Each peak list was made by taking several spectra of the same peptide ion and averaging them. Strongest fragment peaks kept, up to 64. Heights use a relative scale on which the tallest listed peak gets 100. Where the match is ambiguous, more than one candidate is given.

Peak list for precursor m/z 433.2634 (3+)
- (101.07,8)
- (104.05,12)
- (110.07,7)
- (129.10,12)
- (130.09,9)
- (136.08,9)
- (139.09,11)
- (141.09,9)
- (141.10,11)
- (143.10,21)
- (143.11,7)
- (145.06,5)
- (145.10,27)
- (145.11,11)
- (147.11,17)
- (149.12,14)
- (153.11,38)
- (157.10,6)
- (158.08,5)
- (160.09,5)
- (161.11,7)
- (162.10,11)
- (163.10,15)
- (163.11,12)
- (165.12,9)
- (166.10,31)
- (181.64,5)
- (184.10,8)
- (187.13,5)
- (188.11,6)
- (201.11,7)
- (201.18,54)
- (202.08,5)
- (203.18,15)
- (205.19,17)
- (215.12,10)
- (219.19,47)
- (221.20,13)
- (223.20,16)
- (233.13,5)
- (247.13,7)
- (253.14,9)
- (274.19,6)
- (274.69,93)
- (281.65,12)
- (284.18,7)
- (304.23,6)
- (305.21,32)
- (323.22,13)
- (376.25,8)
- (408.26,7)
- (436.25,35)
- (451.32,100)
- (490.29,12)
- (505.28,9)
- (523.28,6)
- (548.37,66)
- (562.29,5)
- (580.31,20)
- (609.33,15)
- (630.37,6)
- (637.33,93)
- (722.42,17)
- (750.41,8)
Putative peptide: [+304.2054]-MSGGLPK[+304.2054] (high, 99%)
Modified residues: an iTRAQ 8-plex tag on the N-terminus and an iTRAQ 8-plex tag on K7
Chemical formula: C43[13C]14H100N14[15N]2O15S
Theoretical neutral mass: 1296.7685 Da
Backbone bonds with an ion: 6 of 6
Protein: Transketolase 2 (tktB, P33570)
Organism: Escherichia coli
Order not fixed by the main ion series: none
Fragment assignments: 451.32 is y1 | 548.37 is y2 | 274.69 is y2^2+ | 436.25 is b1 | 523.28 is b2 | 580.31 is b3 | 637.33 is b4 | 750.41 is b5 | 562.29 is b3-H2O | 408.26 is a1 | 609.33 is a4 | 722.42 is a5 | 145.06 is int SG | 202.08 is int SGG | 104.05 is imm(M) | 305.21 is tag ion

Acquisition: Derived from Escherichia coli. The spectra were recorded with HCD fragmentation.